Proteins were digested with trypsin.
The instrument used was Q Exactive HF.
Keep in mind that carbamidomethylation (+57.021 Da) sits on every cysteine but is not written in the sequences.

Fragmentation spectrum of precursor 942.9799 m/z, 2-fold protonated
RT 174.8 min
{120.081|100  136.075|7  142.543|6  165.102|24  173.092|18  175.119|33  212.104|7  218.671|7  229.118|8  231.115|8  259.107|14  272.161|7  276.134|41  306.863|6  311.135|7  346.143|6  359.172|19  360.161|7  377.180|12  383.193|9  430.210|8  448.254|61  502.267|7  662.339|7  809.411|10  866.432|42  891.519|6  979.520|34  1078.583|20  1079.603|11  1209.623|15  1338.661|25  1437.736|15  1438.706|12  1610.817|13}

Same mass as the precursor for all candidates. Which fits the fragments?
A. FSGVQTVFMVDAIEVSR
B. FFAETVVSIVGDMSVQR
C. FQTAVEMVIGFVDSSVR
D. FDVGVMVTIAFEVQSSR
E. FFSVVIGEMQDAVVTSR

Selected: C, FQTAVEMVIGFVDSSVR.

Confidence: near certain, 99%
Ion assignments: [(120.081, "immonium F"), (173.092, "int TA"), (175.119, "y(1)"), (229.118, "int VE"), (231.115, "int MV"), (259.107, "b(2)-NH3"), (272.161, "int TAV"), (276.134, "b(2)"), (359.172, "b(3)-H2O"), (360.161, "b(3)-NH3"), (377.180, "b(3)"), (430.210, "b(4)-H2O"), (448.254, "y(4)"), (662.339, "y(6)"), (809.411, "y(7)"), (866.432, "y(8)"), (979.520, "y(9)"), (1078.583, "y(10)"), (1209.623, "y(11)"), (1338.661, "y(12)"), (1437.736, "b(13)")]